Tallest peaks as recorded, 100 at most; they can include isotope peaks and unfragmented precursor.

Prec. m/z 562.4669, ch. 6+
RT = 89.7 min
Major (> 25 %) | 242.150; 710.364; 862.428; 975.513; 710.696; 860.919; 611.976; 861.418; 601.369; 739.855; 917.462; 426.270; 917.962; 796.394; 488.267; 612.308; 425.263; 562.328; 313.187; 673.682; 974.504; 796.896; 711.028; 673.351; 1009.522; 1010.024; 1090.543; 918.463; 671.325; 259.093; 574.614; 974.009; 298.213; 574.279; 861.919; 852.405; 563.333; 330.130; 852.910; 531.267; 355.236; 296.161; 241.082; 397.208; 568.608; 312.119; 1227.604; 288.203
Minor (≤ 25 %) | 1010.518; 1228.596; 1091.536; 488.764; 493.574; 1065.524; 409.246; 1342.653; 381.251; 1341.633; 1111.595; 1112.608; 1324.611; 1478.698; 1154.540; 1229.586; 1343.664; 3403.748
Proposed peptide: ALIQLGSVEEAIQALIELHNHDLGENHHLR (prob. 99%)
Modifications: none
Monoisotopic mass: 3368.7589 Da
Precursor mass error: -0.4 ppm
Intensity explained: 78%
Protein match: Polypyrimidine tract-binding protein 3 (Ptbp3, Q8BHD7)
Residues: 486-515
Specificity: one end was not made by the enzyme
Stretches of unproven order: A1-I3, L5-A11, I12-Q13, G24-H27, L29-R30
What each peak is: 241.082 EE-H2O internal | 242.150 IQ internal | 259.093 EE internal | 288.203 y2 | 298.213 b3 | 312.119 EEA-H2O internal | 313.187 AIQ internal | 330.130 EEA internal | 355.236 LIQ internal | 409.246 b4-NH3 | 425.263 y3 | 426.270 b4 | 488.267 y8(2+) | 488.764 y8(2+) isotope | 493.574 y12(3+) | 531.267 y13(3+) | 574.279 y14(3+) | 574.614 y14(3+) isotope | 611.976 y15(3+) | 612.308 y15(3+) isotope | 671.325 y11(2+) | 673.351 y17(3+) | 673.682 y17(3+) isotope | 739.855 y12(2+) | 796.394 y13(2+) | 796.896 y13(2+) isotope | 852.405 y14-NH3(2+) | 852.910 y14-NH3(2+) isotope | 860.919 y14(2+) | 861.418 y14(2+) isotope | 861.919 y14(2+) 2nd isotope | 862.428 y7 | 917.462 y15(2+) | 917.962 y15(2+) isotope | 918.463 y15(2+) 2nd isotope | 974.009 y16(2+) | 974.504 y16(2+) isotope | 975.513 y8 | 1009.522 y17(2+) | 1010.024 y17(2+) isotope | 1010.518 y17(2+) 2nd isotope | 1090.543 y9 | 1111.595 b11 | 1112.608 b11 isotope | 1227.604 y10 | 1324.611 y11-NH3 | 1341.633 y11 | 1478.698 y12

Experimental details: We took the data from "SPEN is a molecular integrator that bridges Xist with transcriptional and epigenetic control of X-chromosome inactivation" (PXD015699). Taxon: Mus musculus. The sample: material: nuclear extract; extract: GFP-trap immunoprecipitate. The digesting enzyme was trypsin. Instrument and fragmentation method: Q Exactive HF-X, HCD.